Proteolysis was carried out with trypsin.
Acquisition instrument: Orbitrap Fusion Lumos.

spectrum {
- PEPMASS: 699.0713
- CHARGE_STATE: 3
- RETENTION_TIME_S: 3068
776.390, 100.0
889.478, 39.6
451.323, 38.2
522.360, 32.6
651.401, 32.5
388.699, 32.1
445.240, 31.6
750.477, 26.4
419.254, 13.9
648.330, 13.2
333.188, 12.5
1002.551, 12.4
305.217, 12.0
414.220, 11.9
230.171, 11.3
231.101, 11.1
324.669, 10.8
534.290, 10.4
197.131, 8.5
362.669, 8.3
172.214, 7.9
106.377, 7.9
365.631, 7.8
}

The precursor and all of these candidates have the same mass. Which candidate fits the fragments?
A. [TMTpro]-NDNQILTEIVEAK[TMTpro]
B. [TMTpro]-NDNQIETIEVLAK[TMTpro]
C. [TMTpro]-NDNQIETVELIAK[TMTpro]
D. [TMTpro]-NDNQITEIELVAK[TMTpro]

Answer: A ([TMTpro]-NDNQILTEIVEAK[TMTpro]).

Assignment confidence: 0.99
Peak identities:
231.101 int TE
305.217 cleaved tag
419.254 b1
451.323 y1
522.360 y2
534.290 b2
648.330 b3
651.401 y3
750.477 y4
776.390 b4
889.478 b5
1002.551 b6